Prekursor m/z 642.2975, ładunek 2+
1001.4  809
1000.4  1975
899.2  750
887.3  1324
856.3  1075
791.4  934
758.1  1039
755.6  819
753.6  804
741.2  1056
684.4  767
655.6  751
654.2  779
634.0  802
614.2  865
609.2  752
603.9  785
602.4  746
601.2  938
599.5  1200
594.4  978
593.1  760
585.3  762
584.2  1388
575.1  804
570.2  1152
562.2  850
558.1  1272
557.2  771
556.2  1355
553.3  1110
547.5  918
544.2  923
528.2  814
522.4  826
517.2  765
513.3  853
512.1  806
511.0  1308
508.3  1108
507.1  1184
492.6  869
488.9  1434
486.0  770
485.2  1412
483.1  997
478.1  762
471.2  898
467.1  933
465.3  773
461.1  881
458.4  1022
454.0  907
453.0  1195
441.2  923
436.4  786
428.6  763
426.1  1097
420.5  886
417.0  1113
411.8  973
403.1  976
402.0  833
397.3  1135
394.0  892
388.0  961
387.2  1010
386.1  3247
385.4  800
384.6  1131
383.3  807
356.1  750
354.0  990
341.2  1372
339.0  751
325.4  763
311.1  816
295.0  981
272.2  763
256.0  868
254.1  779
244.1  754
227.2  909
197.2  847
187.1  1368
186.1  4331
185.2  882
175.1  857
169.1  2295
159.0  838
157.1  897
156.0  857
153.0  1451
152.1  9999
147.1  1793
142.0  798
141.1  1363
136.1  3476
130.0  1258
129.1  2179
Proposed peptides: {"GQLEDSAVGS(ph)LK": "98%"}
Modified residues: phosphorylation on S10
Elemental formula: C50H87N14O23P
Calculated mass: 1282.5806 Da
Error: -0.1 ppm
Bond coverage: 5 of 11
From protein: Sorting nexin-16 (Snx16, Q8C080)
Protein positions: 42-53
Organism: Mus musculus
Observed mass: 1282.580 Da
Order not fixed by the main ion series: G1-Q2, L3-E4, A7-L11
What each peak is: 186.1 b2; 386.1 y4-H3PO4; 169.1 b2-NH3; 129.1 y1-H2O; 1000.4 y10-H3PO4; 147.1 y1; 485.2 y5-H3PO4; 887.3 y9-H3PO4; 856.3 y8; 741.2 y7; 387.2 y4-H3PO4 M+1; 1001.4 y10-H3PO4 M+1; 654.2 y6; 684.4 b7-NH3; 428.6 y8(2+)

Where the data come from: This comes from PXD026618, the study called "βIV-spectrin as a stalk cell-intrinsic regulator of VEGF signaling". Sample species: Mus musculus. Experimental condition: material: endothelial cells; extract: phosphopeptide enrichment, Fe-NTA. Instrument for these spectra: Orbitrap Fusion Lumos. Fragment masses are of low resolution, good to about 0.5 m/z.